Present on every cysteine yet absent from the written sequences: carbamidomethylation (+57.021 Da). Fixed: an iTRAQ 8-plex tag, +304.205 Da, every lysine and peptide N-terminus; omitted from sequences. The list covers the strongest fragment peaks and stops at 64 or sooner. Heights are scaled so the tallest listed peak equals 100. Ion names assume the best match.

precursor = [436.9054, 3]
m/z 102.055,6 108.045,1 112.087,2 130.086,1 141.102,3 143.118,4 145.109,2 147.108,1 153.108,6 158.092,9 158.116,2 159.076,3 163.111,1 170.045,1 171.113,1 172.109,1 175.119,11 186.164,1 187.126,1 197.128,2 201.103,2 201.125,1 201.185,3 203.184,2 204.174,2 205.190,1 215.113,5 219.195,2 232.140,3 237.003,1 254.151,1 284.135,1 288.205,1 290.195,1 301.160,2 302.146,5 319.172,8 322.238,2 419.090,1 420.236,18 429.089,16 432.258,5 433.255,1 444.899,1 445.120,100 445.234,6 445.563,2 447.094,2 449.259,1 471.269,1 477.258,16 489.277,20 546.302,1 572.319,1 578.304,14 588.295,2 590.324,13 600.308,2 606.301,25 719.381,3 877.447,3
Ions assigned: {"b3": 606.301, "y5": 489.277, "b1": 420.236, "b2": 477.258, "a3": 578.304, "y6": 590.324, "y1": 175.119, "y1-NH3": 158.092, "y3": 319.172, "y9++": 445.234, "imm E": 102.055, "y3-NH3": 302.146, "y4": 432.258, "y2-NH3": 215.113, "internal GL-CO": 143.118, "b4": 719.381, "y2": 232.140, "b6": 877.447, "internal TG": 159.076, "y3-H2O": 301.160, "b3-H2O": 588.295, "imm R-NH3": 112.087, "y6-H2O": 572.319, "internal GL": 171.113, "y5-H2O": 471.269, "a2": 449.259, "internal LS": 201.125, "y4 isotope": 433.255}
Possible peptides:
  DGEITGLSGR | 0.99
PTMs: only the fixed ones | Elemental formula: C47[13C]7H93N16[15N]O20 | Error: -3.4 ppm | Matched intensity: 52% | Protein: Tripeptidyl-peptidase 2 (Tpp2, Q64560) | Location: 86-95 | Observed mass: 1307.694 Da

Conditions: Sample from Rattus rattus. Proteins were digested with trypsin. Acquired on LTQ Orbitrap Velos with HCD.